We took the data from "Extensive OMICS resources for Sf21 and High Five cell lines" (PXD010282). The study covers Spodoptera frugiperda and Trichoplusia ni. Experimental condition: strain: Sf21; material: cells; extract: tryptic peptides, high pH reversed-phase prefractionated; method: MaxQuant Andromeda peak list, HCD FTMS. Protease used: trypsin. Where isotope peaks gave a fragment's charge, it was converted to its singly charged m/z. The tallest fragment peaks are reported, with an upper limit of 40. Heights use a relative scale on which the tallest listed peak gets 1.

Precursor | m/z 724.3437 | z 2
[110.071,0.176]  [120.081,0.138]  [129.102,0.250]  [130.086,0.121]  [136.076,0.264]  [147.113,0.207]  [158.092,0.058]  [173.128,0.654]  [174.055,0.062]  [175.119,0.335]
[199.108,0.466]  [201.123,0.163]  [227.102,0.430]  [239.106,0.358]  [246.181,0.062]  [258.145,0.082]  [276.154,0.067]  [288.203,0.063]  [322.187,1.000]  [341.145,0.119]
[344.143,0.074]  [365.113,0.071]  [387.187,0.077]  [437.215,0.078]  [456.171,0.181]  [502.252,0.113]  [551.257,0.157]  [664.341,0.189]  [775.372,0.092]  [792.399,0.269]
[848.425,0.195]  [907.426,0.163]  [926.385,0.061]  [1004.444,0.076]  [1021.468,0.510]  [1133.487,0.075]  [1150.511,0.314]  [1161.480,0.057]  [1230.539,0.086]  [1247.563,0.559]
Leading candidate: SLPENDQLNDFR [99%]
Elemental formula: C61H94N18O23; Monoisotopic mass: 1446.6739 Da; Share of listed intensity explained: 72%; Bond coverage: 10 of 11; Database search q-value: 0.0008; Neutral mass: 1446.673 Da; Stretches of unproven order: S1-L2
Labelled peaks: {"y2": 322.187, "a2": 173.128, "y10": 1247.563, "y8": 1021.468, "internal PE-CO": 199.108, "internal PE": 227.102, "y1": 175.119, "y9": 1150.511, "y6": 792.399, "y5": 664.341, "internal PEND": 456.171, "y7": 907.426, "b2": 201.123, "y4": 551.257, "imm. F": 120.081, "internal PEN": 341.145, "y6-NH3": 775.372, "y10-NH3": 1230.539, "y3": 437.215, "y8-NH3": 1004.444, "y9-NH3": 1133.487, "y1-NH3": 158.092}